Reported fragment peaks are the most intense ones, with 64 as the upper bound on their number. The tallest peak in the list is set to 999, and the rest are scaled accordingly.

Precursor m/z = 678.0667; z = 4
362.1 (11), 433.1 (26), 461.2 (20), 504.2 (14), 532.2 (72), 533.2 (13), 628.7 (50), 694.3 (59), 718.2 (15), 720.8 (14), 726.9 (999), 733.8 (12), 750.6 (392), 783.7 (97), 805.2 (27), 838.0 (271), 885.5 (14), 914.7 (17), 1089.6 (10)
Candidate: VVYVAPPRPPS(+79.97)PVREGSEEGSS(+79.97)PR
Assignment confidence: 0.55
Lower-ranked matches: VVYVAPPRPPS(+79.97)PVREGSEEGS(+79.97)SPR (confidence 0.15); VVYVAPPRPPSPVREGS(+79.97)EEGSS(+79.97)PR (confidence 0.05); VVYVAPPRPPSPVREGSEEGS(+79.97)S(+79.97)PR (confidence 0.05)
Protein match: Vesicle-associated protein 1-2 (PVA12, Q9SHC8); Species: Arabidopsis thaliana; Precursor neutral mass: 2708.238 Da
Matched peaks for the leading candidate: y19+++ (726.9), y20+++ (750.6), y21+++ (783.7), y22+++ (838.0), b4+ (461.2), b5+ (532.2), y22-H3PO4+++ (805.2), a4+ (433.1), b5+ isotope (533.2)

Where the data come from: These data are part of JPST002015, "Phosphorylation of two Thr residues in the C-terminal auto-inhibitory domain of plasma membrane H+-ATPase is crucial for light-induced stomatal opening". The sample is from Arabidopsis thaliana. Sample conditions: material: guard cell protoplasts; extract: phosphopeptides (HAMMOC enrichment). Proteins were proteolysed with trypsin. Measurements were performed with LTQ Orbitrap as the instrument. Fragment tolerance: 0.5 m/z.